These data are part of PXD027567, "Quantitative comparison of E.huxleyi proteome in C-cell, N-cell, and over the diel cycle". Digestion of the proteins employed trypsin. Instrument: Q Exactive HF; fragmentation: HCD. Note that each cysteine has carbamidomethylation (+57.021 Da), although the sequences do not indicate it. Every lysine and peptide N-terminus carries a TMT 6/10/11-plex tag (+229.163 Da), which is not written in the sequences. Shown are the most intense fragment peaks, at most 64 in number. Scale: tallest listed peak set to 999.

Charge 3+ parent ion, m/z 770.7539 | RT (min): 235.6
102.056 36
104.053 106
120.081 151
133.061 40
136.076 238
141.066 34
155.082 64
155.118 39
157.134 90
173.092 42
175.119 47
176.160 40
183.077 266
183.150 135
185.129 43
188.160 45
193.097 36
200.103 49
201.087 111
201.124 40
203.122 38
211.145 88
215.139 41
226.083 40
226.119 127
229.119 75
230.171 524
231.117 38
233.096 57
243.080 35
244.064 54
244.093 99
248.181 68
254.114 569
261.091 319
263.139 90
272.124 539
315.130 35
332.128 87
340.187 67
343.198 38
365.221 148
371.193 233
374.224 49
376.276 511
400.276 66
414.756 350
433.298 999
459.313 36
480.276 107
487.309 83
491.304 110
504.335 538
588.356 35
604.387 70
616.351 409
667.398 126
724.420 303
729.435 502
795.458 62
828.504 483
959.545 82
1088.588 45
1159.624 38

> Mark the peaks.
376.28 y1+
433.30 y2+
504.34 y3+
667.40 y4+
724.42 y5+
795.46 y6+
374.22 b2+
487.31 b3+
616.35 b4+
729.44 b5+
828.50 b6+
959.55 b7+
1088.59 b8+
1159.62 b9+
459.31 a3+
588.36 a4+
157.13 int(AI-CO)
173.09 int(EA-CO)
183.08 int(EA-H2O)
185.13 int(AI)
200.10 int(QA)
201.09 int(EA)
201.12 int(ID-CO)
203.12 int(VM-CO)
229.12 int(ID)
231.12 int(VM)
233.10 int(ME-CO)
243.08 int(ME-H2O)
244.09 int(DQ)
261.09 int(ME)
315.13 int(DQA)
332.13 int(MEA)
102.06 imm E
104.05 imm M
136.08 imm Y
230.17 whole tag

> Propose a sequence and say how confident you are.
SGIELVMEAIDQAGYAGK
Assignment confidence: 99%